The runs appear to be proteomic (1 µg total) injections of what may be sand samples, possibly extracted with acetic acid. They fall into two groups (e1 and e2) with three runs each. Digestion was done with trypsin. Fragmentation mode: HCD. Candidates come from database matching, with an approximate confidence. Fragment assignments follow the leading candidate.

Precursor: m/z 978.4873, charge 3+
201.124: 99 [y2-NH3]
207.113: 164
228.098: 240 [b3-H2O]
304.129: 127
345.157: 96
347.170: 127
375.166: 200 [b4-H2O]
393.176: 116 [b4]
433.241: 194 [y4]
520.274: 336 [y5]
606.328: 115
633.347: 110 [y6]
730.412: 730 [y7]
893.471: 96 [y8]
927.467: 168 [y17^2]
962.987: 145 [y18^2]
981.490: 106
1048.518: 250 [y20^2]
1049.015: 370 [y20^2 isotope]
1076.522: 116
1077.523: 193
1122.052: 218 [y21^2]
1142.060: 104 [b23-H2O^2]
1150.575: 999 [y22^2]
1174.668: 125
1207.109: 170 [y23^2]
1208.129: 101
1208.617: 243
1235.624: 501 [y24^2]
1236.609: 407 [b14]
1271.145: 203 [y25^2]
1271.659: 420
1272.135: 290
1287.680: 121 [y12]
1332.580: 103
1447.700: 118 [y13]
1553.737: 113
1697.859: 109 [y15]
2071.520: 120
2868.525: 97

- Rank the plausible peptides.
  - ASSFAGIGFGNAGVHLC(cam)HGLSYPISSQAK, 99%